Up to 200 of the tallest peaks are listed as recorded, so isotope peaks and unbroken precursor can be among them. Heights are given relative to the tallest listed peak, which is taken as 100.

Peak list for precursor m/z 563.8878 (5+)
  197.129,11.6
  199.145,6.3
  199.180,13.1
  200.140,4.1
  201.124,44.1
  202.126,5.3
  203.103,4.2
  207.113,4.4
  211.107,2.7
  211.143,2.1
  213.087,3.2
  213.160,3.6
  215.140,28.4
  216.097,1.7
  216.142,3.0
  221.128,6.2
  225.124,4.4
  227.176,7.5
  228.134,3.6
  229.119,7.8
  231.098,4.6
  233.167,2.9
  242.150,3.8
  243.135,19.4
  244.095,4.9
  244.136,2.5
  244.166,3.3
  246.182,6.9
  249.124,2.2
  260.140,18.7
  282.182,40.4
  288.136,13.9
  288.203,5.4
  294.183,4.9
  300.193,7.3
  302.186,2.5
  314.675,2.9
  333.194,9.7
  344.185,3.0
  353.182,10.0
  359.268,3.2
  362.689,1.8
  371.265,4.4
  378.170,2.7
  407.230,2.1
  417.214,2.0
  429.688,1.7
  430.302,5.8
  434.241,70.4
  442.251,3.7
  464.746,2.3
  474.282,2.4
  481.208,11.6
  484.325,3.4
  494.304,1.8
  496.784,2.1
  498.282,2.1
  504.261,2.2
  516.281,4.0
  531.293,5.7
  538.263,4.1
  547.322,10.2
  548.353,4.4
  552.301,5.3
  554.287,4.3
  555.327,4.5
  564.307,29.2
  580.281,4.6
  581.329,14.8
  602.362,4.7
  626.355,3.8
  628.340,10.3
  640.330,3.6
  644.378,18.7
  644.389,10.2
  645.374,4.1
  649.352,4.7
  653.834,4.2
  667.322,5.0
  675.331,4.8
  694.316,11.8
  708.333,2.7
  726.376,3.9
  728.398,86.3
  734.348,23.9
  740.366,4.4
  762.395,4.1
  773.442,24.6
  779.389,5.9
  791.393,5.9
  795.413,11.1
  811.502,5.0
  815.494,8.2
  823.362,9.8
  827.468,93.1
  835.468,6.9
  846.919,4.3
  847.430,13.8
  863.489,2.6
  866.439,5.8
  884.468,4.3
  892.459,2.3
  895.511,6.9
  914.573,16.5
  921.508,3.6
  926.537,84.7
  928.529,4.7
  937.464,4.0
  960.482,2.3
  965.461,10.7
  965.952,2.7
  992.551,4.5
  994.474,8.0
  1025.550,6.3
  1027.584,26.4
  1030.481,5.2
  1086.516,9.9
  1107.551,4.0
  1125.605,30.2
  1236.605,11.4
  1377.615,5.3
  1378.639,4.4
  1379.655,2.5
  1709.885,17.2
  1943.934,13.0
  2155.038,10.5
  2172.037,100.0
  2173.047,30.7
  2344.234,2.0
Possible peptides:
* IETWHKPDTGALENVHDLDPITWK - 0.90
Modifications: none; Chemical formula: C128H191N33O39; Mass error: +1.7 ppm; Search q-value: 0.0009; Source protein: Phosphatidylinositol transfer protein beta isoform (pitpnb, F1QRW4); Residues: 111-134; Observed mass: 2814.403 Da; Residues the ladder does not order: I1-E2, W4-H5, D8-A11, L12-D17, L18-D19, W23-K24
Peak labels:
333.19,y2+
434.24,y3+
547.32,y4+
644.38,y5+
243.14,b2+
344.19,b3+
667.32,b5+
795.41,b6+
892.46,b7+
1236.61,b11+
1943.93,b17+
2172.04,b19+
1086.52,b19++
417.21,y3-NH3+
1107.55,y9-NH3+
554.29,y9-NH3++
225.12,b2-H2O+
2155.04,b19-NH3+
215.14,a2+
242.15,GAL internal
481.21,HDLD internal
216.14,a2+ isotope
244.14,b2+ isotope
2173.05,b19+ isotope

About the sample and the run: The sample was taken from Danio rerio. Conditions of this sample: material: regenerating mandible tissue. The enzyme used for digestion was trypsin. MS instrument: Q Exactive HF. The software merged each recognised isotope cluster into one peak at charge 1.